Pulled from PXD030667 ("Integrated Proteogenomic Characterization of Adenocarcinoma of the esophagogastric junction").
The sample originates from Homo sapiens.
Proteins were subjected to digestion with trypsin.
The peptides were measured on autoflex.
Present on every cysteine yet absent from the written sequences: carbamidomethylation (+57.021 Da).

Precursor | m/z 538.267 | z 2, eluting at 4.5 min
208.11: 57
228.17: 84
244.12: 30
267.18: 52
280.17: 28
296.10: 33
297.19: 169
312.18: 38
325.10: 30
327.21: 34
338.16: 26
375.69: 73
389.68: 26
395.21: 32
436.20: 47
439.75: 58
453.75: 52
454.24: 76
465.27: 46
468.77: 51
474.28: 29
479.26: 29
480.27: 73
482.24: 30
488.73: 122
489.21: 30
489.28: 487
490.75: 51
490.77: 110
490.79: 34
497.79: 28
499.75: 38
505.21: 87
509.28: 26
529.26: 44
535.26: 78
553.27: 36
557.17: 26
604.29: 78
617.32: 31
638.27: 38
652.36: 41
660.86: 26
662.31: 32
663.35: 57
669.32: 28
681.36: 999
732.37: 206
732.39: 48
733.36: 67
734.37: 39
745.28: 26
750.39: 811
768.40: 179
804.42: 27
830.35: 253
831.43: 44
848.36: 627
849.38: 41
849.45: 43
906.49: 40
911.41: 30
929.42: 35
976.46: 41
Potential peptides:
1) VKS[Phospho]PGSGHVK 99%
Mods: phosphorylation on S3
Calculated mass: 1074.5223 Da
Matched intensity: 68%
Bonds covered: 5 of 9
Protein: Tripartite motif-containing protein 2 (TRIM2, Q9C040)
Protein positions: 438-447
Measured neutral mass: 1074.519 Da
Residues whose order the peaks leave open: P4-H8
Peak labels: 228.17 (b2), 296.10 (internal KS[Phospho]), 297.19 (b3-98), 375.69 (y8-98^2), 439.75 (y9-98^2), 488.73 (y9^2), 489.28 (prec-98^2), 509.28 (y5-18), 529.26 (prec-18^2), 535.26 (internal PGSGHV), 663.35 (y7-18), 681.36 (y7), 732.37 (b8-98), 750.39 (y8-98), 830.35 (b8), 831.43 (b9-98), 848.36 (y8), 911.41 (b9-18), 929.42 (b9), 976.46 (y9)